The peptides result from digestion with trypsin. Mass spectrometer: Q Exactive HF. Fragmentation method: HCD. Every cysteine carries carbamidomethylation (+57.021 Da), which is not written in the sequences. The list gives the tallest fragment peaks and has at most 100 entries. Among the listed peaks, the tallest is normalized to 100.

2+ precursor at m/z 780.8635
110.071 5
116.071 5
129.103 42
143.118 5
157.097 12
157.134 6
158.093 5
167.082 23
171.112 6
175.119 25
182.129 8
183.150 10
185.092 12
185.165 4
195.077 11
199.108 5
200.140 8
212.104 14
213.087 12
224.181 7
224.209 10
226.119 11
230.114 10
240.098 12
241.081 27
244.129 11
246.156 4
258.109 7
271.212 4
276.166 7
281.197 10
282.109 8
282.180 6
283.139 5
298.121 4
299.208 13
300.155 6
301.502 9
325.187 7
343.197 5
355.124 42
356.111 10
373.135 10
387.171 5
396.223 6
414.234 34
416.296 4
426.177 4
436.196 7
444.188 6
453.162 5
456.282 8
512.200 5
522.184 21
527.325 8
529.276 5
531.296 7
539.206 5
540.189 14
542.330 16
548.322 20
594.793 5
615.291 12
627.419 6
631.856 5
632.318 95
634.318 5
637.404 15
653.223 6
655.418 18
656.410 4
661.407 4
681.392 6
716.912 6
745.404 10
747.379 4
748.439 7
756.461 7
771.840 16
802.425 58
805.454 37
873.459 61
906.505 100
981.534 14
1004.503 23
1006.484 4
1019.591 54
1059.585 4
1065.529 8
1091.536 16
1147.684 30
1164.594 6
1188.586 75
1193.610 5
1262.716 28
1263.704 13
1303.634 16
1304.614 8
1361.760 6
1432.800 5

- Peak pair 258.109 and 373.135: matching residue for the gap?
  A residue mass of 115.027, that of aspartate (D), matches the observed gap of 115.026.

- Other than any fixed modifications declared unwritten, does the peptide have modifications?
  No modification to report.

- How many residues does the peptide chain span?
  Number of residues: 14.

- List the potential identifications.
  QEDPSMAGLPVCTR (prob. 99%)

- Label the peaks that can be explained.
  y1 = 175.119, y2 = 276.166, y3 = 436.196, y5 = 632.318, y6 = 745.404, y7 = 802.425, y8 = 873.459, y9 = 1004.503, y10 = 1091.536, y11 = 1188.586, y11++ = 594.793, b2 = 258.109, b3 = 373.135, y1-NH3 = 158.093, y5-NH3 = 615.291, b2-H2O = 240.098, b2-NH3 = 241.081, b3-H2O = 355.124, b3-NH3 = 356.111, b4-NH3 = 453.162, b5-H2O = 539.206, b5-NH3 = 540.189, a2 = 230.114, PSMA internal = 387.171, PSMAG internal = 444.188
Probable co-eluting peptide: KAVDKITGSLPLYR (2+, m/z 780.96): b2 = 200.140, b3 = 299.208, b4 = 414.234, b5 = 542.330, y4 = 548.322, y5 = 661.407, y6 = 748.439, b7 = 756.461, y7 = 805.454, y8 = 906.505, y9 = 1019.591, y10 = 1147.684, y11 = 1262.716